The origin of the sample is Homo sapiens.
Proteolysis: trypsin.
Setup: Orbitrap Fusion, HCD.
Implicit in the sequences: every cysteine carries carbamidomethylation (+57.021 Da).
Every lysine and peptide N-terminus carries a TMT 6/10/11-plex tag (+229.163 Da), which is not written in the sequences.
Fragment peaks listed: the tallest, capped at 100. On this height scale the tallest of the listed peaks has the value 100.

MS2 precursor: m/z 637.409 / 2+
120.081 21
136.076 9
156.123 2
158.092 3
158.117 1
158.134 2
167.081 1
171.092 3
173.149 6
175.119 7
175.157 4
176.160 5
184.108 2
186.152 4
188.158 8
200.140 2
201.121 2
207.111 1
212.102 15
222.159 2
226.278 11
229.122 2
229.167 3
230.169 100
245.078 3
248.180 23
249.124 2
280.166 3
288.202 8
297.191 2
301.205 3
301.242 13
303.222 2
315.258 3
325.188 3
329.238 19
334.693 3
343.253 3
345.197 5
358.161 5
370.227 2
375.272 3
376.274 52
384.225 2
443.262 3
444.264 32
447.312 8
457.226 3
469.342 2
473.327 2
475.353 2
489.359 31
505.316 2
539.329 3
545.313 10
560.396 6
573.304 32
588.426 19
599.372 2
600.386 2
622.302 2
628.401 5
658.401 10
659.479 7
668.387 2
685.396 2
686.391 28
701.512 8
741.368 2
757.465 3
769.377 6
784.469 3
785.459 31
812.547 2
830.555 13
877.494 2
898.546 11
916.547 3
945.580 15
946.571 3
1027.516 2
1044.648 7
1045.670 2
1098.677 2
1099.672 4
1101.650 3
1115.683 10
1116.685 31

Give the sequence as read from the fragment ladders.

Charge 2+ and m/z 637.409 put the neutral mass of the precursor at 1272.803 Da.

y series read C-terminus first; origin at water plus a proton (19.018):
y1 376.274: +357.256 = K(+229.16)
y2 489.359: +113.085 = L/I
y3 588.426: +99.067 = V
y4 701.512: +113.086 = L/I
y5 830.555: +129.043 = E
y6 945.580: +115.025 = D
Difference between MH+ and the last y ion: 328.23 = V with the terminal +229.16

b ladder from the N-terminus, baseline proton = 1.007:
b1 329.238: +328.231 = V with the terminal +229.16
b2 444.264: +115.026 = D
b3 573.304: +129.040 = E
b4 686.391: +113.087 = L/I
b5 785.459: +99.068 = V
b6 898.546: +113.087 = L/I
End of the b ladder to MH+ - H2O: 357.25 = K(+229.16)

The spectrum is assigned to VDEIVLK, calculated mass 1272.806 Da. The ladders do not distinguish L from I.

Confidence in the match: 0.99
Marked peaks: 230.169 [cleaved tag]; 245.078 [internal DE]; 301.242 [a1]; 329.238 [b1]; 358.161 [internal DEI]; 376.274 [y1]; 444.264 [b2]; 457.226 [internal DEIV]; 489.359 [y2]; 545.313 [a3]; 573.304 [b3]; 588.426 [y3]; 628.401 [prec-H2O++]; 658.401 [a4]; 668.387 [b4-H2O]; 686.391 [b4]; 701.512 [y4]; 757.465 [a5]; 785.459 [b5]; 812.547 [y5-H2O]; 830.555 [y5]; 898.546 [b6]; 945.580 [y6]